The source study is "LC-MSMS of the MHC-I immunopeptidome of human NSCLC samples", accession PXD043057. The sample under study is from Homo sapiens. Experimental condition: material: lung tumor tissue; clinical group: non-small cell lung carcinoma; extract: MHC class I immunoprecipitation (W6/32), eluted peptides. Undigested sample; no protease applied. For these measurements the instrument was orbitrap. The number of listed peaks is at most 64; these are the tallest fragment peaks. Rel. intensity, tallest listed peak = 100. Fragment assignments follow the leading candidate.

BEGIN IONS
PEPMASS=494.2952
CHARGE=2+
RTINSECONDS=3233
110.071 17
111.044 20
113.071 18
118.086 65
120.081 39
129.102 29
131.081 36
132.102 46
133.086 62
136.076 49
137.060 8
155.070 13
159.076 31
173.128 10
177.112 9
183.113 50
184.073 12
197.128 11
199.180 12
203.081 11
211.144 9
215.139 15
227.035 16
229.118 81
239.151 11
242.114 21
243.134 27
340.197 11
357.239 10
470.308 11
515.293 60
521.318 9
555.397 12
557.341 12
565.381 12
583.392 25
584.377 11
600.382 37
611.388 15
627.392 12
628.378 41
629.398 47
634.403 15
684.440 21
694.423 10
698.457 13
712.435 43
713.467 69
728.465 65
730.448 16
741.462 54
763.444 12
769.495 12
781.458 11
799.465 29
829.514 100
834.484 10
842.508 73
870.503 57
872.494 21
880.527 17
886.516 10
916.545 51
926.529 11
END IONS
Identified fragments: 118.09 = y1, 629.40 = y5, 728.47 = y6, 829.51 = y7, 916.55 = y8, 159.08 = b2, 515.29 = b5, 628.38 = b6, 741.46 = b7, 870.50 = b8, 229.12 = y2-H2O, 611.39 = y5-H2O, 242.11 = b3-H2O, 131.08 = a2, 600.38 = a6, 713.47 = a7, 842.51 = a8, 215.14 = internal LE-CO, 243.13 = internal LE, 470.31 = internal TVRI
Proposed sequence: ASTVRILEV
Chance of being right: 0.99
Close rivals: none
Modified residues: none | Mass error: -0.2 ppm | Explained intensity: 54% | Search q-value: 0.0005 | Source protein: Cytochrome c oxidase subunit 5A, mitochondrial (COX5A, P20674) | Location: 103-111